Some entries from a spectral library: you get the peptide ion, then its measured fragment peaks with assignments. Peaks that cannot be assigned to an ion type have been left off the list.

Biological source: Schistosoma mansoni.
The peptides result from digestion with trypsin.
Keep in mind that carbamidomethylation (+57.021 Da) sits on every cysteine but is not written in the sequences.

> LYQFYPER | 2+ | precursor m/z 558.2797
86.10|100 imm L/I
136.08|76 imm Y
175.12|25 y1
711.34|20 y5
249.16|19 a2
120.08|17 imm F
839.40|17 y6
401.21|16 y3
101.07|15 imm Q
84.04|13 imm E-H2O
564.28|13 y4
384.19|12 y3-NH3
821.39|9 y6-H2O
822.38|9 y6-NH3
102.05|6 imm E
292.13|4 int YQ
227.10|4 int PE
277.16|4 b2
112.09|3 imm R-NH3
How sure: high

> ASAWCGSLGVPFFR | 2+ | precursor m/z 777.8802
979.54|100 y9
1139.56|87 y10
566.31|80 y4
159.09|55 imm W
722.40|50 y6
120.08|22 imm F
175.12|18 y1
549.28|18 y4-NH3
922.51|15 y8
835.49|14 y7
212.10|12 b3-H2O
416.19|6 b4
1325.64|5 y11
665.38|4 y5
197.13|4 int VP
347.12|3 int WC
733.35|3 y13-H2O²⁺
270.18|3 int LGV
How sure: high